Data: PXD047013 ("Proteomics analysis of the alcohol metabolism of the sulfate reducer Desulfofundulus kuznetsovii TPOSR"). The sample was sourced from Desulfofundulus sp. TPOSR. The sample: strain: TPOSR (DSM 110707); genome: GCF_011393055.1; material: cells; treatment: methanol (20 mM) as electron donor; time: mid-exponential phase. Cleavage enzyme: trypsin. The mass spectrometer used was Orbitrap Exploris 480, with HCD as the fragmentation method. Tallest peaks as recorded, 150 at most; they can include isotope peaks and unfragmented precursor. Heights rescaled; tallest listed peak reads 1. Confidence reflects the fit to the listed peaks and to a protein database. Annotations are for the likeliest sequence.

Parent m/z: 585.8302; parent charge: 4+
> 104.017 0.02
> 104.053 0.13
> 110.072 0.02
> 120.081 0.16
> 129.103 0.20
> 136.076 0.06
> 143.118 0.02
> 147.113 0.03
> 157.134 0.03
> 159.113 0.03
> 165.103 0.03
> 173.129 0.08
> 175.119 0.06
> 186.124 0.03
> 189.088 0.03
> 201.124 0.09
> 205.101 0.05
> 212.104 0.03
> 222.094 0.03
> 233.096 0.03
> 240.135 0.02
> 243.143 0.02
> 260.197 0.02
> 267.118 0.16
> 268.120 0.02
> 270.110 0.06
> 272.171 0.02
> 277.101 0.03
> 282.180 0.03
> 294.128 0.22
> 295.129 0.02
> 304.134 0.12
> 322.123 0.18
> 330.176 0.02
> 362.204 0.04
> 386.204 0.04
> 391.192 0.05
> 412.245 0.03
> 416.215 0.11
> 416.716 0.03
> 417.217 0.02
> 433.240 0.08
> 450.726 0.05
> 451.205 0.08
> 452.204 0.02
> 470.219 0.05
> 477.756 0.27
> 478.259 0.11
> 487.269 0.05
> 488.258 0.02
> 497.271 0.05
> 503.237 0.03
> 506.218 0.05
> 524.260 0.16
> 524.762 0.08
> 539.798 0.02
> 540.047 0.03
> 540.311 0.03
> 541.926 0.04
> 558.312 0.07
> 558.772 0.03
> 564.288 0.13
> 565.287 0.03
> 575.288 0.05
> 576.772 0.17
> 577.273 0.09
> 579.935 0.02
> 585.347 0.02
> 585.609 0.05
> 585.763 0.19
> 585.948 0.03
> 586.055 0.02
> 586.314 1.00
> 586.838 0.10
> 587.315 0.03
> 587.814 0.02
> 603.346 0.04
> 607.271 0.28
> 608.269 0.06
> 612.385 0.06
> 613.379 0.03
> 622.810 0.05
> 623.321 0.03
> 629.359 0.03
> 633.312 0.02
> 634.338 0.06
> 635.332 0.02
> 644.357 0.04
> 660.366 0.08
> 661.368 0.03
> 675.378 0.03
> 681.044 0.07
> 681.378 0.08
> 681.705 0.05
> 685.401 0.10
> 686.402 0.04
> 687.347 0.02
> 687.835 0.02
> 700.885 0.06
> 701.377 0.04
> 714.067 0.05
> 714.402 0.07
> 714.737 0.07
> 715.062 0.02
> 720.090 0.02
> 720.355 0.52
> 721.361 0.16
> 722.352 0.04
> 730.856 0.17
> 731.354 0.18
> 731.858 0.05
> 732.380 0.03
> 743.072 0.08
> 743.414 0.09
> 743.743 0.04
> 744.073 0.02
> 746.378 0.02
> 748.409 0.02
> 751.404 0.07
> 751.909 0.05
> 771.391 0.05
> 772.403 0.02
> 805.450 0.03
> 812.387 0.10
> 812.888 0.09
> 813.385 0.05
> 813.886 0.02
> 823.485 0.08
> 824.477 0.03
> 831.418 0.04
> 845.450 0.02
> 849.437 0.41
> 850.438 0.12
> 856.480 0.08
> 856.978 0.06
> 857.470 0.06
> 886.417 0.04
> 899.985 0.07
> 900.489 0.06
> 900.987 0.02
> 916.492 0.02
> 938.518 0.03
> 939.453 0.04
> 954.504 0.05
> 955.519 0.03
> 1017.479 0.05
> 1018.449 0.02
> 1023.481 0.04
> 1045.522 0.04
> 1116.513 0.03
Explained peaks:
y1 +K	147.113
y3 +SQ	362.204
y4 +A	433.240
y6 +GI	603.346
y7 +G	660.366
y9 +NA	845.450
y10 +A	916.492
y11 +E	1045.522
y15++	700.885
y16++ +T	751.404
y18++ +PL	856.480
y19++ +S	899.985
y22+++ +GGK	681.044
y23+++ +V	714.067
y24+++ +S	743.072
b2 +LS	201.124
b7	629.359
b17++	805.450
y1-H2O	129.103
y4-NH3	416.215
y13-NH3++	635.332
y20-NH3++	955.519
b3-H2O	282.180
a2	173.129
y4-NH3 isotope	417.217
y7 isotope	661.368
y22+++ isotope	681.378
y23+++ isotope	714.402
y23+++ 2nd isotope	714.737
y16++ isotope	751.909
y18++ isotope	856.978
y19++ isotope	900.489
y19++ 2nd isotope	900.987
Putative IDs:
* LSVGGKSPLTGGIKEANAGGIASQK | 0.99
Monoisotopic mass: 2339.2809 Da
Precursor error: +4.6 ppm
Share of listed intensity explained: 18%
Cleavages seen: 16 of 24
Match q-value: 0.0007
Neutral mass: 2339.292 Da
Stretches of unproven order: G4-K6, P8-L9, G11-K14, G20-I21, S23-Q24